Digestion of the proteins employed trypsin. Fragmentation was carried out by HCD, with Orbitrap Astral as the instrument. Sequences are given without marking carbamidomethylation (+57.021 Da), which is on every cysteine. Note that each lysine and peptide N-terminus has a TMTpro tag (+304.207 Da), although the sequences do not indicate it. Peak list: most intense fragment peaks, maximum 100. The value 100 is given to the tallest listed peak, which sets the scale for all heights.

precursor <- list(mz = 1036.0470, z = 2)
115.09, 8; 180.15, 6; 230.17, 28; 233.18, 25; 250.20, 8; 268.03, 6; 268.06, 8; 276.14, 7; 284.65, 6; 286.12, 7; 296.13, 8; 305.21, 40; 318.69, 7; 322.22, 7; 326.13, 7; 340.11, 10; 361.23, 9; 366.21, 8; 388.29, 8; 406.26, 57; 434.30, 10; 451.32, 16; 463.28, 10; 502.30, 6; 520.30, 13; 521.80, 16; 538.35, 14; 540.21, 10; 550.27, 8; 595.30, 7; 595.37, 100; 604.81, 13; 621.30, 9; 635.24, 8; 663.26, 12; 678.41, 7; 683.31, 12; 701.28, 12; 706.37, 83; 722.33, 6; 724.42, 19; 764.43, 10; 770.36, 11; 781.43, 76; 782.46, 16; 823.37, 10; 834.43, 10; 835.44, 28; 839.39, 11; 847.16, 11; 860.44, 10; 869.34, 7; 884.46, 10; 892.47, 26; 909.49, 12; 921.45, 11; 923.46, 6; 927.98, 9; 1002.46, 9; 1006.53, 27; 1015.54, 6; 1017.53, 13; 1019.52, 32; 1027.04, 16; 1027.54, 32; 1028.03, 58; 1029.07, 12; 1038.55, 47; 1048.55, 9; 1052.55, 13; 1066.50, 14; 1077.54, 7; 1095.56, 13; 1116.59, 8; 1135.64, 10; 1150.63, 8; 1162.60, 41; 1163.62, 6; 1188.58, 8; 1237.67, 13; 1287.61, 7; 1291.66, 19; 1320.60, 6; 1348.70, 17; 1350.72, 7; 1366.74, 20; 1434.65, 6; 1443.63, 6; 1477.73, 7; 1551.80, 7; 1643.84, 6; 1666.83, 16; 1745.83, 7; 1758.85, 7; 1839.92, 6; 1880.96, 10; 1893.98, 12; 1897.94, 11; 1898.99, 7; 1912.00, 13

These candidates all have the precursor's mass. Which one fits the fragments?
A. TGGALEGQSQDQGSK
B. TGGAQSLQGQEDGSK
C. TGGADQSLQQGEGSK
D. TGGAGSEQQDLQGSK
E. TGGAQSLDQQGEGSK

Candidate C, TGGADQSLQQGEGSK. Per candidate, the matched b and y ions number 7 for A, 7 for B, 16 for C, 7 for D and 11 for E.

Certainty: 99%
Peak identities: {"305.21": "tag ion", "406.26": "b1", "451.32": "y1", "463.28": "b2", "502.30": "b3-18", "520.30": "b3", "538.35": "y2", "595.37": "y3", "706.37": "b5", "724.42": "y4", "781.43": "y5", "834.43": "b6", "892.47": "y6-17", "909.49": "y6", "921.45": "b7", "1027.04": "parent-18^2+", "1027.54": "parent-17^2+", "1150.63": "y8", "1162.60": "b9", "1237.67": "y9", "1348.70": "y10-17", "1551.80": "y12"}